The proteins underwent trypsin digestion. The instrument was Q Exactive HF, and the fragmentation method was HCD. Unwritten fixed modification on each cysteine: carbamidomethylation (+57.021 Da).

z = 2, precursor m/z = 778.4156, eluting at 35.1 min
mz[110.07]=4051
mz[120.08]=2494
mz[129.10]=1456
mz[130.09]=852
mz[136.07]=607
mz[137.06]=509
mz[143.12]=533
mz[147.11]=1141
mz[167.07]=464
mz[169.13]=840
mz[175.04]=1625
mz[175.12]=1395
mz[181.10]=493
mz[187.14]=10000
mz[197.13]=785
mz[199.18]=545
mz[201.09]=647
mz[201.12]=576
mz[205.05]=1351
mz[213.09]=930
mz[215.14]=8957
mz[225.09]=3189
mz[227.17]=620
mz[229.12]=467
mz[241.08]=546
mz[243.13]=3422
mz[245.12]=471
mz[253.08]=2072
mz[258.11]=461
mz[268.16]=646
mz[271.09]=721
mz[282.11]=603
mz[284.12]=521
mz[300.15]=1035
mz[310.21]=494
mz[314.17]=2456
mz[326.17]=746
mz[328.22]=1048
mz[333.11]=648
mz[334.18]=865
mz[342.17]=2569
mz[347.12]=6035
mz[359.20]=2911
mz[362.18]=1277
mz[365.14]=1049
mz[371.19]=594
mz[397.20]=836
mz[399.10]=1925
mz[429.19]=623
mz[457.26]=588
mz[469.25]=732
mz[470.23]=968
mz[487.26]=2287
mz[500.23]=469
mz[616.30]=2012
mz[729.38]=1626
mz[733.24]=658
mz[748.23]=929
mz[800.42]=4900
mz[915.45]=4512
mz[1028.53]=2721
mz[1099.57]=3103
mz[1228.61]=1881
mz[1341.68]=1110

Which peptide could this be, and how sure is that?
TLLEAIDAIEQPSR
Confidence: high
Competing matches: n/a

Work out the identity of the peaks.
| m/z | ion |
|---|---|
| 175.12 | y1 |
| 187.14 | a2 |
| 197.13 | b2-H2O |
| 199.18 | int. LL-CO |
| 201.09 | int. EA |
| 201.12 | int. ID-CO |
| 215.14 | b2 |
| 227.17 | int. LL |
| 229.12 | int. ID |
| 243.13 | int. LE |
| 245.12 | y2-NH3 |
| 258.11 | int. EQ |
| 300.15 | int. AID |
| 310.21 | b3-H2O |
| 314.17 | int. LEA |
| 328.22 | b3 |
| 342.17 | y3-NH3 |
| 359.20 | y3 |
| 371.19 | int. IEQ |
| 429.19 | int. EAID |
| 457.26 | b4 |
| 469.25 | y4-H2O |
| 470.23 | y4-NH3 |
| 487.26 | y4 |
| 616.30 | y5 |
| 729.38 | y6 |
| 800.42 | y7 |
| 915.45 | y8 |
| 1028.53 | y9 |
| 1099.57 | y10 |
| 1228.61 | y11 |
| 1341.68 | y12 |

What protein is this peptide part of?
Elongation factor 1-alpha (TEF1, P02994), residues 225 to 238.

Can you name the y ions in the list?
y1, y3, y4, y5, y6, y7, y8, y9, y10, y11 and y12.

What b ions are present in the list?
b2, b3 and b4.

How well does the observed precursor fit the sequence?
Calculated m/z 778.4199 implies an error of -5.6 ppm.